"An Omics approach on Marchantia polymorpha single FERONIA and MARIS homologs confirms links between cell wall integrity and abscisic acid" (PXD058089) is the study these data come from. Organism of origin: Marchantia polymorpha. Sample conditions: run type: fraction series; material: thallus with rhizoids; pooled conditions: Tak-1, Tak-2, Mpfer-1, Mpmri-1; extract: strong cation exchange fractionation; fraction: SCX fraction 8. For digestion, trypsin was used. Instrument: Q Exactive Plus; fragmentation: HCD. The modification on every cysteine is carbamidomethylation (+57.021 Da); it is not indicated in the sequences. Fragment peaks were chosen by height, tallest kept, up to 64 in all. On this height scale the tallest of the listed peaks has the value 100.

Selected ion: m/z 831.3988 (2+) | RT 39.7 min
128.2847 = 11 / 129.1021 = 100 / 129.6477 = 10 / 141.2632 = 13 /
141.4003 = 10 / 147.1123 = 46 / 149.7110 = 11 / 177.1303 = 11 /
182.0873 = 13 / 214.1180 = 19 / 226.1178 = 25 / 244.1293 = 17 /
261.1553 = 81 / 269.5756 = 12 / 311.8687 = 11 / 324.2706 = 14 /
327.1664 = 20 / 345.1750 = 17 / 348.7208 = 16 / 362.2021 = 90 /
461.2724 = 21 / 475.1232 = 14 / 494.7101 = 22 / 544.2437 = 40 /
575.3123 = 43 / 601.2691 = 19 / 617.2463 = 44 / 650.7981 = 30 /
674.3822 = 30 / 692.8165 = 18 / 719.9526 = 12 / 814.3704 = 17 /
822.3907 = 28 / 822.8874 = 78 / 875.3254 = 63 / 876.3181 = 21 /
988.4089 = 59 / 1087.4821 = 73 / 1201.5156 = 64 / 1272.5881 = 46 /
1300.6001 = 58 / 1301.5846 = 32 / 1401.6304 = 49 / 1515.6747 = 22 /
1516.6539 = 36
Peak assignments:
y1-H2O	129.1021
y3	362.2021
y2	261.1553
parent-NH3 2+	822.8874
b9	1087.4821
b10	1201.5156
b7	875.3254
b8	988.4089
b11	1300.6001
b12	1401.6304
y1	147.1123
a11	1272.5881
b5	617.2463
y5	575.3123
b9 2+	544.2437
y6	674.3822
b11 2+	650.7981
parent-H2O 2+	822.3907
b13	1515.6747
b8 2+	494.7101
y4	461.2724
b10 2+	601.2691
internal VN	214.1180
b12-NH3 2+	692.8165
y2-NH3	244.1293
y3-NH3	345.1750
Matches:
#1 RGQCDEELVNVTNK (prob. 99%)
Theoretical neutral mass: 1660.7839 Da
Precursor mass error: -0.5 ppm
Matched intensity: 79%
Cleavages seen: 8 of 13
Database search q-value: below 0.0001
Protein match: Clathrin heavy chain (AXG93_2402s1260, A0A176VTJ1)
Protein's organism: Marchantia polymorpha
Observed mass: 1660.783 Da